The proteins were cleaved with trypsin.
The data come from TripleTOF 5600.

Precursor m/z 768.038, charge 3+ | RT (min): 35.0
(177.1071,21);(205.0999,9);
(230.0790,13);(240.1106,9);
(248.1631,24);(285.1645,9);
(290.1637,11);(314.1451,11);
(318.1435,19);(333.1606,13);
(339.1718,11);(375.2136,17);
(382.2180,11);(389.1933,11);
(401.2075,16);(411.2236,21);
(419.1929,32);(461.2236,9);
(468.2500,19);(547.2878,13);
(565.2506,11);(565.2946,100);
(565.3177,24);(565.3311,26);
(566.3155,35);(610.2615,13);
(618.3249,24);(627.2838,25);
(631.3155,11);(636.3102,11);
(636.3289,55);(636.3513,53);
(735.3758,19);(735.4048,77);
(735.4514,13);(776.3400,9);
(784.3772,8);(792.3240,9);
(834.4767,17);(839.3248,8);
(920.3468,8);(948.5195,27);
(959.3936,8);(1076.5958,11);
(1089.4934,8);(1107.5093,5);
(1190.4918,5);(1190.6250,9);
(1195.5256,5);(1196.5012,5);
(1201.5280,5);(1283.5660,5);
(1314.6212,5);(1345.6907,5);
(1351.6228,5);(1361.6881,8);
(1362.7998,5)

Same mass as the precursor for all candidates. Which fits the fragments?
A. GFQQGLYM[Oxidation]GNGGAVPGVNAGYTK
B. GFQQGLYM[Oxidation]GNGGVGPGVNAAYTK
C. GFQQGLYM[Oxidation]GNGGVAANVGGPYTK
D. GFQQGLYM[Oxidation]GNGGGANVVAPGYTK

It's D: GFQQGLYM[Oxidation]GNGGGANVVAPGYTK.

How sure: 0.99
Ion assignments: {"177.1071": "a2+", "205.0999": "b2+", "248.1631": "y2+", "314.1451": "QQG internal", "318.1435": "PGY internal", "333.1606": "b3+", "411.2236": "y3+", "419.1929": "PGYT internal", "461.2236": "b4+", "468.2500": "y4+", "547.2878": "y5-H2O+", "565.2946": "y5+", "618.3249": "y6-H2O+", "631.3155": "b6+", "636.3289": "y6+", "735.4048": "y7+", "834.4767": "y8+", "948.5195": "y9+", "1076.5958": "y11+", "1190.6250": "y13+", "1283.5660": "b13+", "1361.6881": "y15+"}